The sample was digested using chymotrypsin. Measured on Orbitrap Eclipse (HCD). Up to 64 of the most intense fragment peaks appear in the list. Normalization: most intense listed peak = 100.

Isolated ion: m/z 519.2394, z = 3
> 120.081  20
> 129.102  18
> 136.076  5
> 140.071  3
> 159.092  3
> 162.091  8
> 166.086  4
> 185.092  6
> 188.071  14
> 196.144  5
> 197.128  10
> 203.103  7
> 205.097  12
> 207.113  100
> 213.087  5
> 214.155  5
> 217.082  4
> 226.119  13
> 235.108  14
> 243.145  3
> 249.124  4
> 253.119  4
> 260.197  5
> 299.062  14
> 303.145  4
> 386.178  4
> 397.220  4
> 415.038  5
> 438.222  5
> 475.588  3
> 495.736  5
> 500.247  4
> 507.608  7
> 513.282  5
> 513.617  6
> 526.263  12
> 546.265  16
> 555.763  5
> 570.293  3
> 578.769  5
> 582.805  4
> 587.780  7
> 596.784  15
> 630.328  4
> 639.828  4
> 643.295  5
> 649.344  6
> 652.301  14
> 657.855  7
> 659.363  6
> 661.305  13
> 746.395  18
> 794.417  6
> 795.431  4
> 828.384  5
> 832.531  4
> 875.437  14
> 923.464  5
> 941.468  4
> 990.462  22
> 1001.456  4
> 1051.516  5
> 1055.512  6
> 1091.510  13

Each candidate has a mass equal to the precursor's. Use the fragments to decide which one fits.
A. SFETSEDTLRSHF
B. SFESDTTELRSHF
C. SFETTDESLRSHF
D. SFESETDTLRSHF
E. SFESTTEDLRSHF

C; SFETTDESLRSHF. For the b and y ions, the match counts are 10 for A, 6 for B, 13 for C, 8 for D and 6 for E.

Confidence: firm, 99%
Fragment ions: 120.08 (immonium F); 166.09 (y1); 185.09 (int TT-18); 203.10 (int TT); 207.11 (a2); 217.08 (int TD); 235.11 (b2); 303.15 (y2); 438.22 (y7^2); 495.74 (y8^2); 546.27 (y9^2); 587.78 (y10-18^2); 596.78 (y10^2); 652.30 (y11-18^2); 659.36 (y5); 661.31 (y11^2); 746.40 (y6); 875.44 (y7); 990.46 (y8); 1091.51 (y9)